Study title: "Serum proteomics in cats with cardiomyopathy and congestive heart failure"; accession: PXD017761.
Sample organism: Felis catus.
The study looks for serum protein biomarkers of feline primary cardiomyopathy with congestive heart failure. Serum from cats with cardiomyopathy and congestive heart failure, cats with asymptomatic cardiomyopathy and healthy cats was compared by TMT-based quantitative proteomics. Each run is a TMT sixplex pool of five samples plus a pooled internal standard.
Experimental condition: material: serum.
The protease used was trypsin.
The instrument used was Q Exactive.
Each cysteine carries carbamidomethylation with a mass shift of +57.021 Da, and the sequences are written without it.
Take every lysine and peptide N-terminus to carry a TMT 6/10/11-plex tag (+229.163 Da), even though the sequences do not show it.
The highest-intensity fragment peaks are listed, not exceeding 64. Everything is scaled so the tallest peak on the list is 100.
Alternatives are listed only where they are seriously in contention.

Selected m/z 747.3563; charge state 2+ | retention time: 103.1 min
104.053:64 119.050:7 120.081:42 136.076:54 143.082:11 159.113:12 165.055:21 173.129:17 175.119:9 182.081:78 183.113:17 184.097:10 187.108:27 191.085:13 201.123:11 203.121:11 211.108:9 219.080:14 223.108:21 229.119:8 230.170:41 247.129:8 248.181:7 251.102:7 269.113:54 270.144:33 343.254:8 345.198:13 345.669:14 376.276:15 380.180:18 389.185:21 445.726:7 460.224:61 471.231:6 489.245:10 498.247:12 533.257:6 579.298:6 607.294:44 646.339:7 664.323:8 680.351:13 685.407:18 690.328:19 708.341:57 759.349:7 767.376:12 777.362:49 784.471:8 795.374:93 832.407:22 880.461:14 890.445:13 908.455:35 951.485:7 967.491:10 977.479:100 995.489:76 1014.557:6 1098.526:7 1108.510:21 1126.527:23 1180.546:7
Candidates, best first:
#1 DDFTSLSMVSY [99%]
Modified residues: only the fixed ones | Formula: C63[13C]4H101N12[15N]O23S | Calculated monoisotopic mass: 1492.6959 Da | Mass error: +1.5 ppm | Protein match: Vitamin D-binding protein (GC, A0ABI7XRM3) | Residues: 38-48 | Organism: Felis catus | Precursor neutral mass: 1492.698 Da | Residues the ladder does not order: none
Interpreted peaks: immonium M = 104.053, immonium F = 120.081, immonium Y = 136.076, int(VS-CO) = 159.113, int(SL-CO) = 173.129, y1 = 182.081, int(SL-H2O) = 183.113, int(VS) = 187.108, int(SM-CO) = 191.085, int(SL) = 201.123, int(SM) = 219.080, tag ion = 230.170, y2-H2O = 251.102, y2 = 269.113, b1 = 345.198, b2 = 460.224, a3 = 579.298, b3 = 607.294, b4-H2O = 690.328, b4 = 708.341, a5 = 767.376, b5-H2O = 777.362, b5 = 795.374, a6 = 880.461, b6-H2O = 890.445, b6 = 908.455, a7 = 967.491, b7-H2O = 977.479, b7 = 995.489, b8-H2O = 1108.510, b8 = 1126.527